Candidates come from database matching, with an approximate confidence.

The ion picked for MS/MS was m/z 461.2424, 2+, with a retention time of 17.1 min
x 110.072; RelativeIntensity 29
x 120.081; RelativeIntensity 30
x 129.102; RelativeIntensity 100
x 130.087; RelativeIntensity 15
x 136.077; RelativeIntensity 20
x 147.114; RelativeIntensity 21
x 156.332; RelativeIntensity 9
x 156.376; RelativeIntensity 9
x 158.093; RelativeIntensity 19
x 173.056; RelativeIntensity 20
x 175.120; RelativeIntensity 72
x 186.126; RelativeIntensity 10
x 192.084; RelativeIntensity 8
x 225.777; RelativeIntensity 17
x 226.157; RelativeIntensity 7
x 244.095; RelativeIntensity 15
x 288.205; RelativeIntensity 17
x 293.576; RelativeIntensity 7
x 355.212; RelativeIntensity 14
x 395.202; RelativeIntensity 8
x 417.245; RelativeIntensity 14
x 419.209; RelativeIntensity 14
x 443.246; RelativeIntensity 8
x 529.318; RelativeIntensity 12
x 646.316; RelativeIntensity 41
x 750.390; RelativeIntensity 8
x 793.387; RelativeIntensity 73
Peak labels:
120.081 Imm-F
158.093 y1-17
175.120 y1
288.205 y2
417.245 y3
646.316 y5
793.387 y6
Proposed peptides: {"KFNDEIR": "98%"}
Mods: none
Formula: C40H64N12O13
Share of listed intensity explained: 43%
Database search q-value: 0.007
Order not fixed by the main ion series: N3-D4

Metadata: The digesting enzyme was trypsin. MS/MS fragmentation: HCD.